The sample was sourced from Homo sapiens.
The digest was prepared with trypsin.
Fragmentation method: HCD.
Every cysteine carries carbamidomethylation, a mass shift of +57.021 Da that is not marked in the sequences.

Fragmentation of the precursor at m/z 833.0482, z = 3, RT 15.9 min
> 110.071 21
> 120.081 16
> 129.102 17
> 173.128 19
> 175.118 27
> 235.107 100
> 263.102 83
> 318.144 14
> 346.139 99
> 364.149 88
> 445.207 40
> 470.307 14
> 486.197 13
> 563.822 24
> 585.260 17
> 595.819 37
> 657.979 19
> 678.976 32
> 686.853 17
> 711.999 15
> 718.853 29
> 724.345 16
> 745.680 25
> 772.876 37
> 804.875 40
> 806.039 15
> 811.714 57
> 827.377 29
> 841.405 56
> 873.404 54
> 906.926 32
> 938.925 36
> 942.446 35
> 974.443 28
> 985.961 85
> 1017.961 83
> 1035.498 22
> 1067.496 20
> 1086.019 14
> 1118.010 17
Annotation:
imm H	110.071
imm F	120.081
y1	175.118
a2	235.107
b2	263.102
b3-H2O	346.139
b3	364.149
b4-H2O	445.207
y4-CH4SO	470.307
y9-CH4SO(2+)	563.822
y9(2+)	595.819
y11-CH4SO(2+)	686.853
y18(3+)	711.999
y11(2+)	718.853
y19(3+)	745.680
y13-CH4SO(2+)	772.876
y13(2+)	804.875
precursor-CH4SO(3+)	811.714
precursor-NH3(3+)	827.377
y14-CH4SO(2+)	841.405
y14(2+)	873.404
y15-CH4SO(2+)	906.926
y15(2+)	938.925
y16-CH4SO(2+)	942.446
y16(2+)	974.443
y17-CH4SO(2+)	985.961
y17(2+)	1017.961
y18-CH4SO(2+)	1035.498
y18(2+)	1067.496
y19-CH4SO(2+)	1086.019
y19(2+)	1118.010
Ranked matches: {"DFTVSAMHGDMDQKERDVIM[+15.9949]R": 0.90, "DFTVSAMHGDM[+15.9949]DQKERDVIMR": 0.10}
Localization is not certain.
Chemical formula: C102H165N31O36S3 | Theoretical neutral mass: 2496.1196 Da | Mass error: +1.3 ppm | Matched intensity: 89% | Organism: Homo sapiens